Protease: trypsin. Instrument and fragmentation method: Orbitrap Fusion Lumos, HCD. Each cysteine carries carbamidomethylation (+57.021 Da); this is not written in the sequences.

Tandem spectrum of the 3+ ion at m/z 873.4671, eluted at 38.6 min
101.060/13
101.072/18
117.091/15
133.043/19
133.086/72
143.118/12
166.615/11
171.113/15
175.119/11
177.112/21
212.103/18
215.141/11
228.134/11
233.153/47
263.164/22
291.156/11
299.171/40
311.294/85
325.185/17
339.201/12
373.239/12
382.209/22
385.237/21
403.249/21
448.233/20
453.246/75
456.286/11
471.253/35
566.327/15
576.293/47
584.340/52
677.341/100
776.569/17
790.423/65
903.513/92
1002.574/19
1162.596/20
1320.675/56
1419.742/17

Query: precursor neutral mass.
Evaluating 3 × (m/z − 1.00728) gives 2617.379 Da.

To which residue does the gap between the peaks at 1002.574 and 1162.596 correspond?
Difference 160.022, in line with cysteine (C) with carbamidomethylation (residue mass 160.031).

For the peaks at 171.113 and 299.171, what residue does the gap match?
The match is glutamine (Q): gap 128.058, residue mass 128.059.

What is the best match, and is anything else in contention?
AVQTAILGGAMSVVSACVLLTQCLR
Estimated confidence: near certain

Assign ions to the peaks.
Imm-Q at 101.072 | Imm-C(cam) at 133.043 | a2 at 143.118 | b2 at 171.113 | y1 at 175.119 | int(VQ) at 228.134 | b3 at 299.171 | b4-H2O at 382.209 | y3 at 448.233 | b5-H2O at 453.246 | b5 at 471.253 | b6-H2O at 566.327 | y4 at 576.293 | b6 at 584.340 | y5 at 677.341 | y6 at 790.423 | y7 at 903.513 | y8 at 1002.574 | y9 at 1162.596 | y11 at 1320.675 | y12 at 1419.742

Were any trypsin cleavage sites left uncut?
It has none.